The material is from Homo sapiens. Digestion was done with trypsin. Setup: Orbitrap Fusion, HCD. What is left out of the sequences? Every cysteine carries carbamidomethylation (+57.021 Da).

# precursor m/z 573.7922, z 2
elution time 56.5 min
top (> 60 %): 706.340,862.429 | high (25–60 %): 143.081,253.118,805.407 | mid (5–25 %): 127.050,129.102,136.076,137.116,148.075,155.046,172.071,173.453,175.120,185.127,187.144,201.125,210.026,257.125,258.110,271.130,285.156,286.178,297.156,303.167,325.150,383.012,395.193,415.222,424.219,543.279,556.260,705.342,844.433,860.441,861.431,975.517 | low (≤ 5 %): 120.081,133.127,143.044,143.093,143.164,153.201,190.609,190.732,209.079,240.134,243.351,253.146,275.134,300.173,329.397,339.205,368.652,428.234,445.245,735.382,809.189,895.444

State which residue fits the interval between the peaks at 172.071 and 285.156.
It works out to 113.085, which fits leucine or isoleucine (L/I) (residue mass 113.084).

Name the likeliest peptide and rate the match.
GNLGVYQETR[Label:13C(6)15N(4)] (99%)

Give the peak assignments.
185.127 → y1
286.178 → y2
415.222 → y3
543.279 → y4
706.340 → y5
805.407 → y6
862.429 → y7
975.517 → y8
172.071 → b2
285.156 → b3
155.046 → b2-NH3
325.150 → b4-NH3
424.219 → b5-NH3
258.110 → QE internal
136.076 → imm. Y

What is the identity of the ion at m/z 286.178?
m/z 286.178 = y2; the last 2 residues (TR), charge 1+.

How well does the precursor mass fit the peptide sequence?
Error in ppm: -0.5 (calculated m/z 573.7925).

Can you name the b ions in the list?
b2 and b3.

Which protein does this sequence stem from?
CD2 antigen cytoplasmic tail-binding protein 2 (CD2BP2, O95400), residues 213 to 222.